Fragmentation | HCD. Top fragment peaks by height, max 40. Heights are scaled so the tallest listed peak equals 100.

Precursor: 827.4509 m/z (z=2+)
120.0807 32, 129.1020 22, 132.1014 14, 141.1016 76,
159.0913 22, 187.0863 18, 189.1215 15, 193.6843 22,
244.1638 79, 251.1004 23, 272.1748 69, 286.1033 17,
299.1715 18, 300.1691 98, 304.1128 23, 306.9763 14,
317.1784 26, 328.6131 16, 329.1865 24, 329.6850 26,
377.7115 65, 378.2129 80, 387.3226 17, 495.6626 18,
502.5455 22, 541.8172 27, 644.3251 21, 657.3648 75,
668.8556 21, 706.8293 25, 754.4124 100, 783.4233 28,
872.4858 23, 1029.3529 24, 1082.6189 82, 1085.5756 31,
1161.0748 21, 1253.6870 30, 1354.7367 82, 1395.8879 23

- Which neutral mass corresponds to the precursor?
  The neutral mass is 1652.887 Da, from (m/z − 1.00728) × 2.

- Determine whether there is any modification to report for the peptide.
  No, nothing to report.

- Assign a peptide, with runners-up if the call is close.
  LWTNGPIADKLQQGL
Confidence in the match: 0.99

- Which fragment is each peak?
  y1 = 132.1014, imm. W = 159.0913, y2 = 189.1215, a2 = 272.1748, y3-H2O = 299.1715, b2 = 300.1691, y3 = 317.1784, y10 2+ = 541.8172, y13-H2O 2+ = 668.8556, y7-H2O = 783.4233, y8 = 872.4858, y10 = 1082.6189, y12 = 1253.6870, y13 = 1354.7367

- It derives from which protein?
  Chymotrypsin-C (CTRC, Q99895), residues 163 to 177.

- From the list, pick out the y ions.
  y1, y2, y3, y8, y10, y12 and y13.